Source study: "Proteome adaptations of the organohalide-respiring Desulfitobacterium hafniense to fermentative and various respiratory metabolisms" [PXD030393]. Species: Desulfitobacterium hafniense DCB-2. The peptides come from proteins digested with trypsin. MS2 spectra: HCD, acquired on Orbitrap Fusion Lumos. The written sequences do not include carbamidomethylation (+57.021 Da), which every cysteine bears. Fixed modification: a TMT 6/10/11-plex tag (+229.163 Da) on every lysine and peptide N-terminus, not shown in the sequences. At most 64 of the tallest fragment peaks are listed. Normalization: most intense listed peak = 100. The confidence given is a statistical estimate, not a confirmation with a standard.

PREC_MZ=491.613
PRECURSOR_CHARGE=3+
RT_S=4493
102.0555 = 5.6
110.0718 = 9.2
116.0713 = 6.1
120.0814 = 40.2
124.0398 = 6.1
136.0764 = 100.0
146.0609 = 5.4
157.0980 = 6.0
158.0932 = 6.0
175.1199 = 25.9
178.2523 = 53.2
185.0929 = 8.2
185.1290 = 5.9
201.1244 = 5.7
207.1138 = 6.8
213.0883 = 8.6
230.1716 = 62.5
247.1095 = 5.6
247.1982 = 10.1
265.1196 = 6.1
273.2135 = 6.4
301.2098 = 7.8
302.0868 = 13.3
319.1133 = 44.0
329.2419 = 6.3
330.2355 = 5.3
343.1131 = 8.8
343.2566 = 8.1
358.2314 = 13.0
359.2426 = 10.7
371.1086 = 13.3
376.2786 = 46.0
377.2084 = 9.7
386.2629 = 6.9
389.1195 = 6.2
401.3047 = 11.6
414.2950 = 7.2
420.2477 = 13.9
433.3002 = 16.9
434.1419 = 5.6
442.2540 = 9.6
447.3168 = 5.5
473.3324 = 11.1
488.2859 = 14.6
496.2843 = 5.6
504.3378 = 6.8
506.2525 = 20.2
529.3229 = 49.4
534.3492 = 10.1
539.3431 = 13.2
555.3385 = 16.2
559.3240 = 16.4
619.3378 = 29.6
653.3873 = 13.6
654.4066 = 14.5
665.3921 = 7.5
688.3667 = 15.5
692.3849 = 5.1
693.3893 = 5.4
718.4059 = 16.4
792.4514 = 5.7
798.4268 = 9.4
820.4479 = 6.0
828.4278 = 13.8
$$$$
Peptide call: ALDYQYGGK (prob. 99%)
Mods: only the fixed ones
Theoretical neutral mass: 1471.8077 Da
Explained intensity: 34%
Protein: Prevent-host-death family protein (Dhaf_4056, B8FT50)
Precursor neutral mass: 1471.817 Da
Residues the ladder does not order: Y6-G7
Peak annotations: 136.08 -> imm Y, 230.17 -> intact tag, 273.21 -> a1, 301.21 -> b1, 376.28 -> y1, 414.30 -> b2, 433.30 -> y2, 529.32 -> b3, 653.39 -> y4, 692.38 -> b4, 792.45 -> a5, 820.45 -> b5